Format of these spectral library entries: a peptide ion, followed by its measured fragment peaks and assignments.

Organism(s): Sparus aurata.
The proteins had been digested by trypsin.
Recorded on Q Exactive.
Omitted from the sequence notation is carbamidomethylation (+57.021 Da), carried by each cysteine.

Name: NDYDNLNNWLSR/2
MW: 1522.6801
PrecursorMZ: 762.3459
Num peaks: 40
120.08 306
136.08 999 Y immonium
175.12 563 y1
184.07 467
185.06 209
186.12 253
187.14 559
196.14 374
196.44 223
197.13 554
202.08 357 a2
214.16 352
224.14 377
230.08 862 b2
242.15 229
251.10 247 int(DY-CO)
262.15 685 y2
279.10 302 int(DY)
353.18 221
375.23 473 y3
393.14 387 b3
508.17 263 b4
561.32 426 y4
675.36 406 y5
772.37 210 y6-NH3
789.40 968 y6
794.35 233
795.35 242
864.57 212
902.48 533 y7
908.44 294
1016.52 584 y8
1023.47 450
1131.55 787 y9
1152.51 314
1164.10 217
1284.25 241
1287.64 212
1294.61 227 y10
1547.01 213
Reliability: confident, 99%